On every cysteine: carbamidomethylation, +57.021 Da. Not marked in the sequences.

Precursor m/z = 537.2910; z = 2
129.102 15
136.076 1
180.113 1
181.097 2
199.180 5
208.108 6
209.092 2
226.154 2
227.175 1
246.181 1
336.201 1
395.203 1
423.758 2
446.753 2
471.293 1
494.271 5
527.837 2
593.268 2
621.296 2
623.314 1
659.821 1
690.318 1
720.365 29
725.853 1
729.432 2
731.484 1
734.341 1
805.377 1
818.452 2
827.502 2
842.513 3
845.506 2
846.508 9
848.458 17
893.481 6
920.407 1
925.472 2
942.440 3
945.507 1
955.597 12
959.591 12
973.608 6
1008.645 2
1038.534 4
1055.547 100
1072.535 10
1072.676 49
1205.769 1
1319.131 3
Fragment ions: y3 395.203, y4 494.271, y5 623.314, y6 720.365, y7 848.458, y8 945.507, b8(2+) 446.753, b2-18 208.108, b2-17 209.092, b3-18 336.201, b7-17 818.452, imm(Y) 136.076
Match: QPKPEVRGY
Estimated probability: 99%
Modifications: none
Elemental formula: C48H76N14O14
Theoretical neutral mass: 1072.5665 Da
Matched intensity: 20%
Backbone bonds with an ion: 7 of 8
Stretches of unproven order: R7-G8

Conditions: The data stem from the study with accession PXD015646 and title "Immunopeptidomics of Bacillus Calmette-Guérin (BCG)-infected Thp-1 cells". Recorded for this sample: organism: Homo sapiens infected with Mycobacterium bovis BCG; strain: THP-1; material: macrophage-like cells (PMA-differentiated); treatment: infection with BCG-GFP; extract: HLA class I-bound peptides (W6/32 immunoprecipitation); fraction: pooled odd HPLC fractions. The workflow contained no protease digestion step. Note that the instrument was Orbitrap Fusion Lumos.